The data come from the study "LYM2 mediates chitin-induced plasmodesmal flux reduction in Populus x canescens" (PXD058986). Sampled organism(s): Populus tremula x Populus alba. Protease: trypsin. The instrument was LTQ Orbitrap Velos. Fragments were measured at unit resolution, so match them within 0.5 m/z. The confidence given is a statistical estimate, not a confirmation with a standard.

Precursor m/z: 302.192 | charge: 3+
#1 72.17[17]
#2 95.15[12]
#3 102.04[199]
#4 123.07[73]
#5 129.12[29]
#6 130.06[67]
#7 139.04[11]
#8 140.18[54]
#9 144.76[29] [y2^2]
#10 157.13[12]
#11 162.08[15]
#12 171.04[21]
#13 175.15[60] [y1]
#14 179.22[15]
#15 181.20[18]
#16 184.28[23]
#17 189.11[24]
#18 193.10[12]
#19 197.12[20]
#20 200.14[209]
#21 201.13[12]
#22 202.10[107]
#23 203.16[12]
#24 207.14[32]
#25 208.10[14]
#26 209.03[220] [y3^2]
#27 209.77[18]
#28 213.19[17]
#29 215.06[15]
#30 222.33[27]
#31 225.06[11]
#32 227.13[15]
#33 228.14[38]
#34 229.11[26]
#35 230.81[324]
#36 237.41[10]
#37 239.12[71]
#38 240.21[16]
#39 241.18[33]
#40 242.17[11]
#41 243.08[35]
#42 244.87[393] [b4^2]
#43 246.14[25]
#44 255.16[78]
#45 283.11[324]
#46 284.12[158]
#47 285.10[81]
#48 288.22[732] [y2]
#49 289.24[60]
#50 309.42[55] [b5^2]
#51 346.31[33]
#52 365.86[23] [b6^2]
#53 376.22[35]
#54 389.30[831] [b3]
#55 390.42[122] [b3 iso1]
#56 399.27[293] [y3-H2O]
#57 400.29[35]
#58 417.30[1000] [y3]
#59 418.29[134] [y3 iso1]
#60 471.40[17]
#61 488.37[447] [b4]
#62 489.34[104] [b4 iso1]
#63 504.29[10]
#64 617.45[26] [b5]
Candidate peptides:
1) KFLVELR | 90%
Molecular formula: C43H73N11O10
Calculated mass: 903.5542 Da
Intensity explained: 64%
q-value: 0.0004
Neutral mass: 903.554 Da
Stretches of unproven order: K1-L3